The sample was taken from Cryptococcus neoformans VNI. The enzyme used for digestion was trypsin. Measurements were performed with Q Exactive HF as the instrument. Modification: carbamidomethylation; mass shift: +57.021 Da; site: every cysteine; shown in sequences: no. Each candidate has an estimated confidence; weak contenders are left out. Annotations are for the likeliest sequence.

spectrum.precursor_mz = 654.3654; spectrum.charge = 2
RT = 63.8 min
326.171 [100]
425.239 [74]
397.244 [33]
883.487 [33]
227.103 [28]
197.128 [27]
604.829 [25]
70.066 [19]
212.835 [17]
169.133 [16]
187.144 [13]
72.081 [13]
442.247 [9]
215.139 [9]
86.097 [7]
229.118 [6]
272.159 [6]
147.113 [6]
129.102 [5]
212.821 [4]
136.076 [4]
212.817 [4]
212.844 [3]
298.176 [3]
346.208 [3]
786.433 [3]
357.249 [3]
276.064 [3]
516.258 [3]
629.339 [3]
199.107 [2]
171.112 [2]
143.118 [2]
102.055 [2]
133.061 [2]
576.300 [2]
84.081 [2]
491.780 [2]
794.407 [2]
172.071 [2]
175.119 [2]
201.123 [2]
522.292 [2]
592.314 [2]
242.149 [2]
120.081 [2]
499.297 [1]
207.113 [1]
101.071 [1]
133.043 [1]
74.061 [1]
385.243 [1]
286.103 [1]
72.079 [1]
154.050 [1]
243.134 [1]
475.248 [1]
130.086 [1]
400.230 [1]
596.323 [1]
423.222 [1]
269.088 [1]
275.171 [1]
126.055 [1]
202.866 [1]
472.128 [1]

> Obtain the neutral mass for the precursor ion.
1306.716 Da [(m/z − 1.00728) × 2].

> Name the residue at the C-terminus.
K (lysine).

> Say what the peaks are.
[(147.113, "y1"), (275.171, "y2"), (346.208, "y3"), (475.248, "y4"), (576.300, "y5"), (786.433, "y7"), (883.487, "y8"), (442.247, "y8++"), (491.780, "y9++"), (604.829, "y11++"), (197.128, "b2"), (326.171, "b3"), (425.239, "b4"), (522.292, "b5"), (129.102, "y1-H2O"), (130.086, "y1-NH3"), (169.133, "a2"), (298.176, "a3"), (397.244, "a4"), (187.144, "int LT-CO"), (199.107, "int PE-CO"), (201.123, "int EV-CO"), (215.139, "int LT"), (227.103, "int PE"), (229.118, "int EV"), (423.222, "int PEVP"), (70.066, "immonium P"), (72.081, "immonium V"), (74.061, "immonium T"), (84.081, "immonium K-NH3"), (86.097, "immonium L/I"), (101.071, "immonium Q"), (102.055, "immonium E")]

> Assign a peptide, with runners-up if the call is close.
* VPEVPPLTEAQK	near certain

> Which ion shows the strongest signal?
m/z 326.171 is identified as b3, representing the first 3 residues (VPE), charge 1+.